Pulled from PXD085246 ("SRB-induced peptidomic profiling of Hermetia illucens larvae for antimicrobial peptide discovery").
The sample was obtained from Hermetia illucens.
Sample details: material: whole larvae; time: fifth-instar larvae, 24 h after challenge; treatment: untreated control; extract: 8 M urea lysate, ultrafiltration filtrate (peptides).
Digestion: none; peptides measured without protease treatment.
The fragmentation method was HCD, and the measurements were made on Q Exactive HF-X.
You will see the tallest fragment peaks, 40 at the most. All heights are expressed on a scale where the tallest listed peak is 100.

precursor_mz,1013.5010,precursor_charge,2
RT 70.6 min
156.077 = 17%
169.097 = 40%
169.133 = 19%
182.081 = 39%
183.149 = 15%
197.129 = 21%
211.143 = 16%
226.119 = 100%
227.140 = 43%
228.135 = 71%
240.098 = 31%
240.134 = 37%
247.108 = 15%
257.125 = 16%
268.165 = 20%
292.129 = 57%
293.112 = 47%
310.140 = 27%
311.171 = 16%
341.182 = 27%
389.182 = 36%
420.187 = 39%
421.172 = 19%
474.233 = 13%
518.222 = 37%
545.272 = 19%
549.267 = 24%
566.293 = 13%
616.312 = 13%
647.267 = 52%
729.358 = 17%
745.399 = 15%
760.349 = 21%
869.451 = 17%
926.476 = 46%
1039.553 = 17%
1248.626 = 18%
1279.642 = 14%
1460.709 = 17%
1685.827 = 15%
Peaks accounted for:
- 292.129: y_2-H2O
- 647.267: internal PQYEE
- 293.112: y_2-NH3
- 926.476: y_8
- 227.140: b_2
- 420.187: y_3-H2O
- 182.081: y_1
- 518.222: internal PQYE
- 389.182: internal PQY
- 310.140: y_2
- 341.182: b_3
- 549.267: b_5-NH3
- 760.349: internal PQYEEI
- 421.172: y_3-NH3
- 729.358: b_6
- 1039.553: y_9
- 1460.709: y_12
- 869.451: y_7
- 1685.827: y_14
- 1279.642: y_11-H2O
- 566.293: b_5
First choice: (+42.01)-ALNPQYEEIGKGFVQQY [99%]
Elemental formula: C93H136N22O29 | Precursor mass error: +1.5 ppm | Share of listed intensity explained: 55% | Bond coverage: 9 of 16 | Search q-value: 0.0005 | Observed mass: 2024.987 Da